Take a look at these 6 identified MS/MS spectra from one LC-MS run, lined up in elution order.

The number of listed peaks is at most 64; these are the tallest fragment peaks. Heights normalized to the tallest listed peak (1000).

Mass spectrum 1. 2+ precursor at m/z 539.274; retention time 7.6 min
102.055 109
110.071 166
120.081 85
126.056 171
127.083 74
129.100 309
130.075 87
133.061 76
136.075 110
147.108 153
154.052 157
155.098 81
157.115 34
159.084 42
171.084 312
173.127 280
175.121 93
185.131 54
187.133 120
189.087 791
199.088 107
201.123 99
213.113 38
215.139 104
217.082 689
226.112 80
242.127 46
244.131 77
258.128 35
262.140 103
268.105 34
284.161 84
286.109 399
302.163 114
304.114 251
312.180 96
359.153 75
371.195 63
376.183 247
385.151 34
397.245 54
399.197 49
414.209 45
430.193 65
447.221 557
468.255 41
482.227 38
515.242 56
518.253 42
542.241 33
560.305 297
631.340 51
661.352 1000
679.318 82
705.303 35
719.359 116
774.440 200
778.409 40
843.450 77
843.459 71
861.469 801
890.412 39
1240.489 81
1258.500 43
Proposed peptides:
1. SESITIANDK - 0.99
Formula: C44H76N12O19; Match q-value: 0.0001
Matched peaks:
102.055 109 "Imm-E"
110.071 166 "?"
120.081 85 "?"
126.056 171 "?"
127.083 74 "?"
129.100 309 "?"
130.075 87 "?"
133.061 76 "?"
136.075 110 "?"
147.108 153 "?"
154.052 157 "?"
155.098 81 "?"
157.115 34 "?"
159.084 42 "?"
171.084 312 "?"
173.127 280 "int. SI-CO"
175.121 93 "?"
185.131 54 "?"
187.133 120 "?"
189.087 791 "a2"
199.088 107 "?"
201.123 99 "int. SI"
213.113 38 "?"
215.139 104 "int. IT"
217.082 689 "b2"
226.112 80 "?"
242.127 46 "?"
244.131 77 "y2-H2O"
258.128 35 "?"
262.140 103 "y2"
268.105 34 "?"
284.161 84 "?"
286.109 399 "?"
302.163 114 "?"
304.114 251 "b3"
312.180 96 "?"
359.153 75 "y3-NH3"
371.195 63 "?"
376.183 247 "y3"
385.151 34 "?"
397.245 54 "?"
399.197 49 "?"
414.209 45 "?"
430.193 65 "y4-NH3"
447.221 557 "y4"
468.255 41 "?"
482.227 38 "?"
515.242 56 "?"
518.253 42 "?"
542.241 33 "?"
560.305 297 "y5"
631.340 51 "?"
661.352 1000 "y6"
679.318 82 "?"
705.303 35 "?"
719.359 116 "?"
774.440 200 "y7"
778.409 40 "?"
843.450 77 "?"
843.459 71 "y8-H2O"
861.469 801 "y8"
890.412 39 "?"
1240.489 81 "?"
1258.500 43 "?"

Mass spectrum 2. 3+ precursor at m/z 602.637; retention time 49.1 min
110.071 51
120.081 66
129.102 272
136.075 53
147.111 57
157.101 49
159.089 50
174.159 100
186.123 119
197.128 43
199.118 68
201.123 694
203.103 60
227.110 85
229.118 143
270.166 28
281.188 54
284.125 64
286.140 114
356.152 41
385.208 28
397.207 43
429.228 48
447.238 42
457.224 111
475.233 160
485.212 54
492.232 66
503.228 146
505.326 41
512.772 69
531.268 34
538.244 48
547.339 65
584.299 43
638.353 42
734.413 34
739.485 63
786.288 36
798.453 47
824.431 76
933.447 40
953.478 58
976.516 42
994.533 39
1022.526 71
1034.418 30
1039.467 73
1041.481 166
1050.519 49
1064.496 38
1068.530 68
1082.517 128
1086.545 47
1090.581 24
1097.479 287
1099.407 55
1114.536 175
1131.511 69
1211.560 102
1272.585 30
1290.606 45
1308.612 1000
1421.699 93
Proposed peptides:
1. DLGVIPEEEWDTFKK - 0.99
Formula: C83H124N18O27; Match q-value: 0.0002
Matched peaks:
110.071 51 "?"
120.081 66 "Imm-F"
129.102 272 "y1-H2O"
136.075 53 "?"
147.111 57 "y1"
157.101 49 "?"
159.089 50 "Imm-W"
174.159 100 "?"
186.123 119 "?"
197.128 43 "?"
199.118 68 "?"
201.123 694 "a2"
203.103 60 "?"
227.110 85 "?"
229.118 143 "b2"
270.166 28 "?"
281.188 54 "?"
284.125 64 "?"
286.140 114 "b3"
356.152 41 "?"
385.208 28 "b4"
397.207 43 "?"
429.228 48 "?"
447.238 42 "?"
457.224 111 "?"
475.233 160 "?"
485.212 54 "?"
492.232 66 "?"
503.228 146 "?"
505.326 41 "?"
512.772 69 "?"
531.268 34 "?"
538.244 48 "?"
547.339 65 "?"
584.299 43 "?"
638.353 42 "y5"
734.413 34 "?"
739.485 63 "?"
786.288 36 "?"
798.453 47 "?"
824.431 76 "y6"
933.447 40 "?"
953.478 58 "y7"
976.516 42 "?"
994.533 39 "?"
1022.526 71 "?"
1034.418 30 "?"
1039.467 73 "?"
1041.481 166 "?"
1050.519 49 "?"
1064.496 38 "y8-H2O"
1068.530 68 "?"
1082.517 128 "y8"
1086.545 47 "?"
1090.581 24 "?"
1097.479 287 "?"
1099.407 55 "?"
1114.536 175 "?"
1131.511 69 "?"
1211.560 102 "y9"
1272.585 30 "?"
1290.606 45 "y10-H2O"
1308.612 1000 "y10"
1421.699 93 "y11"

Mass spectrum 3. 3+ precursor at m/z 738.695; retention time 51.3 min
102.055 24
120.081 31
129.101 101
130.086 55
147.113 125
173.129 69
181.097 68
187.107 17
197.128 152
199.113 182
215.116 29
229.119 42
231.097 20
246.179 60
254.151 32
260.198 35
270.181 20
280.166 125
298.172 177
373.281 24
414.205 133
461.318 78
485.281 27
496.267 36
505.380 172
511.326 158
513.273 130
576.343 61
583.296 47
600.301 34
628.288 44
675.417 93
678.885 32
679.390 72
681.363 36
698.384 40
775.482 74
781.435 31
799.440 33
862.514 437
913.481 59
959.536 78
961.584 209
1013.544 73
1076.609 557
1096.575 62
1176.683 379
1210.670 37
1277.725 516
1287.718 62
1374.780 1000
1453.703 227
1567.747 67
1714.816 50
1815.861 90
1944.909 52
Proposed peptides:
1. LGVETFNPMEHGDDAVEILK - 0.90
Formula: C97H152N24O33S; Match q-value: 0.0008
Matched peaks:
102.055 24 "Imm-E"
120.081 31 "Imm-F"
129.101 101 "y1-H2O"
130.086 55 "y1-NH3"
147.113 125 "y1"
173.129 69 "?"
181.097 68 "?"
187.107 17 "?"
197.128 152 "?"
199.113 182 "?"
215.116 29 "?"
229.119 42 "?"
231.097 20 "?"
246.179 60 "?"
254.151 32 "?"
260.198 35 "y2"
270.181 20 "b3"
280.166 125 "?"
298.172 177 "?"
373.281 24 "y3"
414.205 133 "?"
461.318 78 "?"
485.281 27 "?"
496.267 36 "?"
505.380 172 "?"
511.326 158 "?"
513.273 130 "?"
576.343 61 "?"
583.296 47 "?"
600.301 34 "?"
628.288 44 "b11²⁺"
675.417 93 "?"
678.885 32 "?"
679.390 72 "?"
681.363 36 "?"
698.384 40 "?"
775.482 74 "?"
781.435 31 "?"
799.440 33 "?"
862.514 437 "?"
913.481 59 "?"
959.536 78 "?"
961.584 209 "?"
1013.544 73 "?"
1076.609 557 "?"
1096.575 62 "y10"
1176.683 379 "?"
1210.670 37 "?"
1277.725 516 "?"
1287.718 62 "?"
1374.780 1000 "?"
1453.703 227 "y13"
1567.747 67 "y14"
1714.816 50 "y15"
1815.861 90 "y16"
1944.909 52 "y17"

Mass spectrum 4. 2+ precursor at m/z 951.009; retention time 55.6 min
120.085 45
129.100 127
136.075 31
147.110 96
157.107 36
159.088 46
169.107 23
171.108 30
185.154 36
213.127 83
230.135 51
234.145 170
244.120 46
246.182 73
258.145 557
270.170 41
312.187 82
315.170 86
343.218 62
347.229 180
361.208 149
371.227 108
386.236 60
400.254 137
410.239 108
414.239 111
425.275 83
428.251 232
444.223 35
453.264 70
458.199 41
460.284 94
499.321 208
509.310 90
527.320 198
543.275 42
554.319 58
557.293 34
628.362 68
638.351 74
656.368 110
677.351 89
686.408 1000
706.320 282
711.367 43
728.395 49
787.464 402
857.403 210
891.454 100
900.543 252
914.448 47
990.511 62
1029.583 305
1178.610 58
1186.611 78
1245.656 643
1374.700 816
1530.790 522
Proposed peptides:
1. SGLLGVESEELTPEIISK - 0.99
Formula: C83H141N19O31; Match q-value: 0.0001
Matched peaks:
120.085 45 "?"
129.100 127 "?"
136.075 31 "?"
147.110 96 "y1"
157.107 36 "?"
159.088 46 "?"
169.107 23 "?"
171.108 30 "?"
185.154 36 "?"
213.127 83 "?"
230.135 51 "?"
234.145 170 "y2"
244.120 46 "?"
246.182 73 "?"
258.145 557 "b3"
270.170 41 "?"
312.187 82 "?"
315.170 86 "?"
343.218 62 "?"
347.229 180 "y3"
361.208 149 "?"
371.227 108 "b4"
386.236 60 "?"
400.254 137 "a5"
410.239 108 "b5-H2O"
414.239 111 "?"
425.275 83 "?"
428.251 232 "b5"
444.223 35 "?"
453.264 70 "?"
458.199 41 "?"
460.284 94 "?"
499.321 208 "a6"
509.310 90 "b6-H2O"
527.320 198 "b6"
543.275 42 "?"
554.319 58 "?"
557.293 34 "?"
628.362 68 "?"
638.351 74 "b7-H2O"
656.368 110 "b7"
677.351 89 "?"
686.408 1000 "y6"
706.320 282 "?"
711.367 43 "?"
728.395 49 "?"
787.464 402 "y7"
857.403 210 "?"
891.454 100 "?"
900.543 252 "y8"
914.448 47 "?"
990.511 62 "?"
1029.583 305 "y9"
1178.610 58 "?"
1186.611 78 "?"
1245.656 643 "y11"
1374.700 816 "y12"
1530.790 522 "y14"

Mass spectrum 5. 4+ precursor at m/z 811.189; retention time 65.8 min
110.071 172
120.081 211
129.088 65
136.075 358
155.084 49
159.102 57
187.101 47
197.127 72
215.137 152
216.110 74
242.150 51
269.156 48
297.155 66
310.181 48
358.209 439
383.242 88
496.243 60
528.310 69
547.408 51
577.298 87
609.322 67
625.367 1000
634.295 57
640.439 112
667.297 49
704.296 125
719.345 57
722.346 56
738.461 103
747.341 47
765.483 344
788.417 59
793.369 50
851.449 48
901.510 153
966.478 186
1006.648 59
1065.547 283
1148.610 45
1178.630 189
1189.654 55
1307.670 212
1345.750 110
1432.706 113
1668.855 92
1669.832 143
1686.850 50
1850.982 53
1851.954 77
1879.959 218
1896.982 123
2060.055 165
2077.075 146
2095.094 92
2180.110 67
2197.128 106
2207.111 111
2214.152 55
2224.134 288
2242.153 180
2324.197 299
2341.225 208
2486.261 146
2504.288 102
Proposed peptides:
1. QLLNSLHLETGEDVHPIPTFVYLPGLPGGK - 0.90
Formula: C150H233N37O43; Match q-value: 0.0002
Matched peaks:
110.071 172 "Imm-H"
120.081 211 "Imm-F"
129.088 65 "?"
136.075 358 "Imm-Y"
155.084 49 "?"
159.102 57 "?"
187.101 47 "?"
197.127 72 "?"
215.137 152 "?"
216.110 74 "?"
242.150 51 "b2"
269.156 48 "?"
297.155 66 "?"
310.181 48 "?"
358.209 439 "y4"
383.242 88 "?"
496.243 60 "?"
528.310 69 "y6"
547.408 51 "?"
577.298 87 "?"
609.322 67 "?"
625.367 1000 "y7"
634.295 57 "?"
640.439 112 "?"
667.297 49 "?"
704.296 125 "?"
719.345 57 "?"
722.346 56 "?"
738.461 103 "y8"
747.341 47 "?"
765.483 344 "?"
788.417 59 "?"
793.369 50 "?"
851.449 48 "?"
901.510 153 "y9"
966.478 186 "?"
1006.648 59 "?"
1065.547 283 "?"
1148.610 45 "?"
1178.630 189 "?"
1189.654 55 "?"
1307.670 212 "?"
1345.750 110 "y13"
1432.706 113 "b13-H2O"
1668.855 92 "b15-H2O"
1669.832 143 "b15-NH3"
1686.850 50 "b15"
1850.982 53 "?"
1851.954 77 "?"
1879.959 218 "b17-NH3"
1896.982 123 "b17"
2060.055 165 "?"
2077.075 146 "b19-H2O"
2095.094 92 "b19"
2180.110 67 "?"
2197.128 106 "?"
2207.111 111 "?"
2214.152 55 "a20"
2224.134 288 "b20-H2O"
2242.153 180 "b20"
2324.197 299 "b21-NH3"
2341.225 208 "b21"
2486.261 146 "b22-H2O"
2504.288 102 "b22"
Further peaks fit a co-eluting peptide: GASVEIVDEIIADYK, 2+, precursor 811.42. Ions: 496.243 is y4, 609.322 is y5, 851.449 is y7, 966.478 is y8, 1065.547 is y9, 1178.630 is y10, 1307.670 is y11

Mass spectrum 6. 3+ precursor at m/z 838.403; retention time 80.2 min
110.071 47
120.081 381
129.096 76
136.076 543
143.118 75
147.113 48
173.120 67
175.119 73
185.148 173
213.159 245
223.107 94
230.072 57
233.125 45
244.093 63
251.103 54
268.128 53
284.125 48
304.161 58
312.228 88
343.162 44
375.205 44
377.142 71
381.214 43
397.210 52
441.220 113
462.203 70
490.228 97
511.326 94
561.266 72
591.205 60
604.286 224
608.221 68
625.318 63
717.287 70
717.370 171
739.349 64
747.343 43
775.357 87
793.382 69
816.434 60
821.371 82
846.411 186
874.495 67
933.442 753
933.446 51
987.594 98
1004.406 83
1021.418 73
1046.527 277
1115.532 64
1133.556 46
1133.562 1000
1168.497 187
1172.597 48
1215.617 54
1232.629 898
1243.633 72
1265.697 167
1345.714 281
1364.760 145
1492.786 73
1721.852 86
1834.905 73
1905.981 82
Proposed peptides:
1. YSNNEALDNFIVSISEIYHER - 0.99
Formula: C111H165N29O38; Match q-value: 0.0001
Matched peaks:
110.071 47 "Imm-H"
120.081 381 "Imm-F"
129.096 76 "?"
136.076 543 "Imm-Y"
143.118 75 "?"
147.113 48 "?"
173.120 67 "?"
175.119 73 "y1"
185.148 173 "?"
213.159 245 "int. IV"
223.107 94 "a2"
230.072 57 "?"
233.125 45 "?"
244.093 63 "int. NE"
251.103 54 "b2"
268.128 53 "?"
284.125 48 "?"
304.161 58 "y2"
312.228 88 "?"
343.162 44 "int. LDN"
375.205 44 "int. NFI"
377.142 71 "?"
381.214 43 "?"
397.210 52 "?"
441.220 113 "y3"
462.203 70 "?"
490.228 97 "int. LDNF"
511.326 94 "?"
561.266 72 "?"
591.205 60 "b5-NH3"
604.286 224 "y4"
608.221 68 "?"
625.318 63 "?"
717.287 70 "?"
717.370 171 "y5"
739.349 64 "?"
747.343 43 "?"
775.357 87 "?"
793.382 69 "?"
816.434 60 "?"
821.371 82 "?"
846.411 186 "y6"
874.495 67 "?"
933.442 753 "y7"
933.446 51 "?"
987.594 98 "?"
1004.406 83 "b9-NH3"
1021.418 73 "b9"
1046.527 277 "y8"
1115.532 64 "?"
1133.556 46 "y9"
1133.562 1000 "?"
1168.497 187 "b10"
1172.597 48 "?"
1215.617 54 "y10-NH3"
1232.629 898 "y10"
1243.633 72 "?"
1265.697 167 "?"
1345.714 281 "y11"
1364.760 145 "?"
1492.786 73 "y12"
1721.852 86 "y14"
1834.905 73 "?"
1905.981 82 "y16"

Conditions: Peptides were produced with trypsin as the protease.